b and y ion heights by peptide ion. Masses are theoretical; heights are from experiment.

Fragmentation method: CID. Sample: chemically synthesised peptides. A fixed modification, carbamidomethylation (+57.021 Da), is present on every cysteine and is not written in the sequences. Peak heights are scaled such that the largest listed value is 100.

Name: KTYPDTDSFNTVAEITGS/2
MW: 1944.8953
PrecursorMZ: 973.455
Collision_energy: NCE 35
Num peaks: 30
377.203 7 y4
393.213 9 b3
506.246 7 y5
577.283 17 y6
605.293 9 b5
676.351 12 y7
685.317 2 b12²⁺
706.341 11 b6
720.836 7 b13²⁺
777.399 20 y8
785.357 34 b14²⁺
821.368 17 b7
841.899 90 b15²⁺
891.442 10 y9
892.423 100 b16²⁺
908.400 7 b8
920.934 50 b17²⁺
1038.510 5 y10
1055.468 17 b9
1125.542 6 y11
1169.511 9 b10
1240.569 3 y12
1270.559 14 b11
1341.617 5 y13
1369.627 65 b12
1440.664 23 b13
1553.697 23 y15
1569.707 29 b14
1682.791 14 b15
1716.760 2 y16

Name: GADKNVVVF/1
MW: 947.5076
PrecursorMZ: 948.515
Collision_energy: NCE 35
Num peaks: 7
372.188 2 b4
486.231 5 b5
585.299 27 b6
684.367 51 b7
705.429 3 y6
783.436 100 b8
820.456 2 y7

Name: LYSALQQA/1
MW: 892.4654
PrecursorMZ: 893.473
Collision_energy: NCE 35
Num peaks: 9
346.172 16 y3
435.224 7 b4
459.256 10 y4
530.293 14 y5
548.308 28 b5
617.325 20 y6
676.366 82 b6
780.389 2 y7
804.425 100 b7

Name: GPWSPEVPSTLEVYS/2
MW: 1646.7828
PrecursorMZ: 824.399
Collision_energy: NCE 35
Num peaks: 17
269.113 3 y2
341.161 2 b3
428.193 5 b4
497.224 2 y4
610.308 2 y5
654.288 5 b6
753.357 100 b7
798.388 2 y7
895.441 89 y8
937.441 1 b9
994.509 4 y9
1038.489 2 b10
1151.573 4 b11
1220.604 10 y11
1280.616 2 b12
1307.637 2 y12
1379.684 10 b13

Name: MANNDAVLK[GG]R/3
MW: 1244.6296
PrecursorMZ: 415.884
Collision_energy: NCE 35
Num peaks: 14
175.119 6 y1
203.085 3 b2
265.674 17 y3²⁺
315.208 13 y4²⁺
350.727 6 y5²⁺
465.262 2 y7²⁺
522.283 16 y8²⁺
530.341 100 y3
546.198 13 b5
557.802 23 y9²⁺
617.235 28 b6
629.409 15 y4
700.446 2 y5
716.303 10 b7

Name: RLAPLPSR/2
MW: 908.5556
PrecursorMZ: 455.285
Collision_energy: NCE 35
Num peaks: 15
175.119 22 y1
262.151 2 y2
270.192 2 b2
285.174 2 y5²⁺
324.713 9 b6²⁺
341.230 100 b3
359.204 8 y3
438.282 5 b4
472.288 1 y4
551.366 68 b5
569.341 22 y5
640.378 24 y6
648.419 2 b6
735.451 30 b7
753.462 40 y7

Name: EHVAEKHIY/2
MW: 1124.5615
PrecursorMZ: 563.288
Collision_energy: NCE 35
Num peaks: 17
182.081 5 y1
267.109 29 b2
295.165 18 y2
347.680 20 b6²⁺
366.177 29 b3
416.209 5 b7²⁺
432.224 31 y3
437.214 8 b4
472.751 100 b8²⁺
498.767 35 y8²⁺
566.257 2 b5
689.362 11 y5
694.352 8 b6
760.399 43 y6
831.411 3 b7
859.467 42 y7
944.495 2 b8

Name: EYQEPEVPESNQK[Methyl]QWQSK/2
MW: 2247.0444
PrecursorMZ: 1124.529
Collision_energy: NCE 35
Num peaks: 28
362.203 1 y3
548.283 5 y4
550.214 3 b4
676.341 4 y5
687.344 8 y11²⁺
736.878 5 y12²⁺
776.310 3 b6
818.452 3 y6
849.926 55 y14²⁺
875.378 15 b7
914.447 4 y15²⁺
946.510 3 y7
978.477 2 y16²⁺
1007.961 1 b16²⁺
1051.477 4 b17²⁺
1060.553 17 y8
1101.474 2 b9
1147.585 9 y9
1276.628 2 y10
1373.681 100 y11
1430.607 1 b12
1472.749 10 y12
1572.718 1 b13
1601.792 1 y13
1698.845 17 y14
1700.776 3 b14
1827.887 2 y15
1886.856 2 b15

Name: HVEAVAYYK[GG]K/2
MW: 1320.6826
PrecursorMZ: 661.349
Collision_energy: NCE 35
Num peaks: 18
237.135 32 b2
366.177 4 b3
389.251 10 y2
437.214 14 b4
536.283 25 b5
552.314 18 y3
588.296 3 b9²⁺
592.819 4 y9²⁺
607.320 22 b6
715.377 22 y4
770.383 18 b7
786.414 43 y5
885.483 18 y6
933.446 11 b8
956.520 25 y7
1085.563 100 y8
1175.584 9 b9
1184.631 16 y9

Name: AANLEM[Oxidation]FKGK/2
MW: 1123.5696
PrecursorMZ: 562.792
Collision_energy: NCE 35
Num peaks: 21
204.134 23 y2
257.124 23 b3
313.670 3 y5²⁺
332.229 10 y3
370.208 15 b4
378.191 3 y6²⁺
434.733 9 y7²⁺
461.229 7 b8²⁺
479.298 16 y4
489.739 8 b9²⁺
491.755 100 y8²⁺
499.251 14 b5
527.273 33 y9²⁺
626.333 35 y5
646.286 9 b6
755.376 85 y6
793.355 12 b7
868.460 32 y7
921.450 17 b8
978.471 20 b9
982.503 16 y8

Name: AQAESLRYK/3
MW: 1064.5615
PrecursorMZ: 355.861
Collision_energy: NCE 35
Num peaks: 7
200.103 40 b2
271.140 4 b3
333.700 12 y5²⁺
398.222 21 y6²⁺
433.740 100 y7²⁺
497.769 39 y8²⁺
666.393 4 y5

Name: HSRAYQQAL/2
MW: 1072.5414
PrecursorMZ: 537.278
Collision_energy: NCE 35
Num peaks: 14
203.139 1 y2
225.098 1 b2
331.198 1 y3
372.183 4 b6²⁺
381.199 5 b3
436.212 47 b7²⁺
452.236 1 b4
459.256 1 y4
471.731 100 b8²⁺
615.300 4 b5
743.358 8 b6
849.458 3 y7
871.417 3 b7
936.490 5 y8

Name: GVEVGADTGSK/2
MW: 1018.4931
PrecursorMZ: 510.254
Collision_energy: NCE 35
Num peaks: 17
157.097 11 b2
234.145 2 y2
286.140 28 b3
291.166 5 y3
318.153 2 y7²⁺
385.208 37 b4
392.214 11 y4
432.209 23 y9²⁺
442.230 11 b5
578.278 17 y6
628.294 3 b7
635.299 100 y7
729.341 3 b8
734.368 43 y8
786.363 2 b9
863.411 21 y9
873.395 2 b10

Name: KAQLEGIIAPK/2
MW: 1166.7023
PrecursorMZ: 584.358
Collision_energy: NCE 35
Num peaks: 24
200.139 7 b2
244.166 52 y2
315.203 23 y3
328.198 3 b3
370.719 3 b7²⁺
427.261 3 b8²⁺
428.287 11 y4
441.282 9 b4
462.779 5 b9²⁺
484.792 3 y9²⁺
511.306 6 b10²⁺
520.311 10 y10²⁺
541.371 7 y5
570.325 17 b5
598.392 26 y6
627.346 3 b6
727.435 27 y7
740.430 14 b7
840.519 29 y8
853.514 28 b8
924.551 100 b9
968.578 27 y9
1021.604 8 b10
1039.615 77 y10